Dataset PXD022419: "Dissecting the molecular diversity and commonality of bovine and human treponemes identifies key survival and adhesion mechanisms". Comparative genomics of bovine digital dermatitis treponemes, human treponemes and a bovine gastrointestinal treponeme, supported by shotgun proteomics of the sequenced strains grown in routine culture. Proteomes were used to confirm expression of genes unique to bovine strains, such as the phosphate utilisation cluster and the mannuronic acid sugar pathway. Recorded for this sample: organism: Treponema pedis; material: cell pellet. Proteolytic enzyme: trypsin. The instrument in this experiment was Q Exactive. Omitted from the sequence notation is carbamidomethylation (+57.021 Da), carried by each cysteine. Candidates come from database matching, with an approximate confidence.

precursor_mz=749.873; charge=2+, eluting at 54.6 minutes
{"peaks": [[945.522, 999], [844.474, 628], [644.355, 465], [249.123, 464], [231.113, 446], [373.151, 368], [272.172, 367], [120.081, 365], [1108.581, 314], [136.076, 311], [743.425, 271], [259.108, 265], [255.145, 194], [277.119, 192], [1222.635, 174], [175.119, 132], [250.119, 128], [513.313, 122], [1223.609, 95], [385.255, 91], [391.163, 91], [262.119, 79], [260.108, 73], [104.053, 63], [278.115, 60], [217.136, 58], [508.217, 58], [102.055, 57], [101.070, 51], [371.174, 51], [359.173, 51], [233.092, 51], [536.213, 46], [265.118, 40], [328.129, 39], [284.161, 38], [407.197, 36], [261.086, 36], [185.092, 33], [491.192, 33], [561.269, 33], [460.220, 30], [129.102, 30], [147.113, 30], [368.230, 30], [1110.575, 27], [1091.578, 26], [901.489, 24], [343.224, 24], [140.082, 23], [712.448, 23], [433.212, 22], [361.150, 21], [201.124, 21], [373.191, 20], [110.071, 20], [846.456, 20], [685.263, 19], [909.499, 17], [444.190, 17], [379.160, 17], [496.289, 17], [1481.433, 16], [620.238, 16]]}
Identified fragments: y1+ +R (175.119) | y2+ +P (272.172) | y3+ +I (385.255) | y4+ +Q (513.313) | y5+ +M (644.355) | y6+ +V (743.425) | y7+ +T (844.474) | y8+ +T (945.522) | y9+ +Y (1108.581) | y10+ +N (1222.635) | b2+ +EF (277.119) | b3+ +N (391.163) | y2-NH3+ (255.145) | y3-NH3+ (368.230) | y4-NH3+ (496.289) | b2-H2O+ (259.108) | b3-H2O+ (373.151) | b4-H2O+ (536.213) | a1+ (102.055) | a2+ (249.123) | int(TV) (201.124) | int(NY-CO) (250.119) | int(MQ) (260.108) | int(FN) (262.119) | int(YT) (265.118) | int(NY) (278.115) | int(VMQ) (359.173) | int(NYT-H2O) (361.150) | int(MQI) (373.191) | int(NYT) (379.160) | int(TTVM) (433.212) | int(TVMQ) (460.220) | imm Q (101.070) | imm M (104.053) | imm F (120.081) | imm Y (136.076)
Best match: EFNYTTVMQIPR [secure]
Calculated mass: 1497.7286 Da
Matched intensity: 83%
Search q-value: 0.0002
Protein match: Large ribosomal subunit protein uL5 (rplE, S6A979)
Residues: 29-40